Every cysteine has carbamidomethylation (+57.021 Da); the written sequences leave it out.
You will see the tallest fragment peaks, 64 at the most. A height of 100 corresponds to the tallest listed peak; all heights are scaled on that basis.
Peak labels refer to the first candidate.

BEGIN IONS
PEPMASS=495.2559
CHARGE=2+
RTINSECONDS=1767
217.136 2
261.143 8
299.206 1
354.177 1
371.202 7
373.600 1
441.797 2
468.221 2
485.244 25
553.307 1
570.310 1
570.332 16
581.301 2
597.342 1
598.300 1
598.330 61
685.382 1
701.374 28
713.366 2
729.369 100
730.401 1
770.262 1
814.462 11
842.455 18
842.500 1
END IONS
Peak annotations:
mz,ion
261.143,y2+ +IE
371.202,b3+ +RVD
485.244,b4+ +N
598.330,b5+ +L
729.369,b6+ +M
842.455,b7+ +I
354.177,b3-NH3+
468.221,b4-NH3+
581.301,b5-NH3+
570.332,a5+
701.374,a6+
814.462,a7+
Candidate: RVDNLMIE (almost certain, 99%)
PTMs: none
Error: -4.0 ppm
Cleavages seen: 5 of 7
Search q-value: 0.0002
From protein: Enolase (eno, B8GW68)
Order not fixed by the main ion series: R1-D3

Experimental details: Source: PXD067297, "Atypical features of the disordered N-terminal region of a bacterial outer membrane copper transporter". The sample comes from Caulobacter vibrioides NA1000. Caulobacter vibrioides strains with mutated or truncated PcoB (outer membrane copper transporter) and PcoA were compared by proteomics of periplasmic/outer membrane fractions. The study asks how the PcoB N-terminal domain affects PcoA and PcoB abundance and stability. Protein cleavage by trypsin. Spectrometer: timsTOF Pro.